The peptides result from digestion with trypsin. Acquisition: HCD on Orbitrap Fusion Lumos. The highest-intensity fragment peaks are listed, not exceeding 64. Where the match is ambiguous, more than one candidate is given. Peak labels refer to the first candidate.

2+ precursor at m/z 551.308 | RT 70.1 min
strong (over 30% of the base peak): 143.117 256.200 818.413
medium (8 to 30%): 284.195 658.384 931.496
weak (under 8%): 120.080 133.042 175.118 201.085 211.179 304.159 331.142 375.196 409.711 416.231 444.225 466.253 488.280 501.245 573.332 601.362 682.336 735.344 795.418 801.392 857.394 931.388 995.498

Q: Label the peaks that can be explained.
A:
* 175.118 = y1 +R
* 304.159 = y2 +E
* 375.196 = y3 +A
* 488.280 = y4 +L
* 601.362 = y5 +L
* 658.384 = y6 +G
* 818.413 = y7 +C(cam)
* 409.711 = y7^2+
* 931.496 = y8 +L
* 466.253 = y8^2+
* 284.195 = b2 +(cam)-LL
* 444.225 = b3 +C(cam)
* 501.245 = b4 +G
* 801.392 = y7-17
* 143.117 = a1
* 256.200 = a2
* 416.231 = a3
* 201.085 = internal-AE
* 331.142 = internal-LC(cam)G
* 133.042 = imm. C(cam)

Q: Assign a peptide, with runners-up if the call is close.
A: (cam)-LLC(cam)GLLAER 0.85; else other 0.15

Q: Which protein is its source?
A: Macrophage migration inhibitory factor (MIF, P14174), residues 79 to 87.

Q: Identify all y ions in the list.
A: y1, y2, y3, y4, y5, y6, y7 and y8.

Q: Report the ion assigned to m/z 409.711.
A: The m/z 409.711 peak is y7^2+, meaning the last 7 residues (CGLLAER), charge 2+.

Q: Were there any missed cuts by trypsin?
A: Zero.